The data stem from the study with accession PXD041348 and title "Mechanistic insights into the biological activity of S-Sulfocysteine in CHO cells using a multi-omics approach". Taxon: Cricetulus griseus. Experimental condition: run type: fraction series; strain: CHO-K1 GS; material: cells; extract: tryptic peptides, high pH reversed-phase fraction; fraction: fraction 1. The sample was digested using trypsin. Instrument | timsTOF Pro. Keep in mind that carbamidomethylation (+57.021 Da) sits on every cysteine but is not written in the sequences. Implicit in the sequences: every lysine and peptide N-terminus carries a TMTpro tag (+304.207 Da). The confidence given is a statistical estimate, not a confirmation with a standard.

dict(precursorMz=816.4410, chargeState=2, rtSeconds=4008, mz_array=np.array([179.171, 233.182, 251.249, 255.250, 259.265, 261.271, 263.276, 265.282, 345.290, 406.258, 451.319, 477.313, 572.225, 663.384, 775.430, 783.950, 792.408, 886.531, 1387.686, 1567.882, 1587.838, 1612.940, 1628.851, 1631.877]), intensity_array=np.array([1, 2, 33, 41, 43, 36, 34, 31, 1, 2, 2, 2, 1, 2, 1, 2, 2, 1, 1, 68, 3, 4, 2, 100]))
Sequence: TAGEEEM(ox)IK
Probability: 90%
Modifications: oxidation on M7 | Calculated mass: 1630.8733 Da | Precursor mass error: -3.6 ppm | Matched intensity: 25% | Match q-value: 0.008 | Protein match: Protein FRG1 (Frg1, A0A3L7IJ78) | Residues: 171-179 | Taxon: Cricetulus griseus | Measured neutral mass: 1630.867 Da | Stretches of unproven order: A2-E5, E6-I8
Fragment assignments: 451.319 = y1, 406.258 = b1, 792.408 = b5, 1631.877 = precursor